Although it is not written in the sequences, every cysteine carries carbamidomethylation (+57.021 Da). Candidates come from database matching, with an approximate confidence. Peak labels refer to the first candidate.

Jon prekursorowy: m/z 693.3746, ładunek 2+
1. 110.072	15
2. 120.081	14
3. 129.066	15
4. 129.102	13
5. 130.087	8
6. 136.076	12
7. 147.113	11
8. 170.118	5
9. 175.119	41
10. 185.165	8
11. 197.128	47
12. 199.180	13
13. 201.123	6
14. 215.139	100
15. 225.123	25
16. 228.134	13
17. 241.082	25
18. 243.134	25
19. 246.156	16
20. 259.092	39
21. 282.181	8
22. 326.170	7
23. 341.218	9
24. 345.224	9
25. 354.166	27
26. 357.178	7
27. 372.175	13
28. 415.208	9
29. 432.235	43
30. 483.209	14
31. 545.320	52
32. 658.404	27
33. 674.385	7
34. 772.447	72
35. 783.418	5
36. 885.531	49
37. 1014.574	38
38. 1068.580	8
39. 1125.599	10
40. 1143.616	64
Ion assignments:
- y(1), 175.119
- a(2), 215.139
- b(2)-H2O, 225.123
- int LN, 228.134
- int EE-H2O, 241.082
- b(2), 243.134
- y(2), 246.156
- int EE, 259.092
- int LNI, 341.218
- b(3)-H2O, 354.166
- int ELN, 357.178
- b(3), 372.175
- y(3)-NH3, 415.208
- y(3), 432.235
- b(4)-H2O, 483.209
- y(4), 545.320
- y(5), 658.404
- y(6), 772.447
- y(7), 885.531
- y(8), 1014.574
- y(9)-H2O, 1125.599
- y(9), 1143.616
Likeliest peptide: EIEELNIIWAR, probability 99%
Mods: none | Formula: C63H100N16O19 | Calculated monoisotopic mass: 1384.7351 Da | Share of listed intensity explained: 77% | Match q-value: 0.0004 | Organism: Spodoptera frugiperda | Order not fixed by the main ion series: E1-I2

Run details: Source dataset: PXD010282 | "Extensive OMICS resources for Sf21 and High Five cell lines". Species listed for the study: Spodoptera frugiperda and Trichoplusia ni. Sample details: strain: Sf21; material: cells; extract: tryptic peptides, high pH reversed-phase prefractionated; method: MaxQuant Andromeda peak list, HCD FTMS. Proteins were subjected to digestion with trypsin. The software merged each recognised isotope cluster into one peak at charge 1.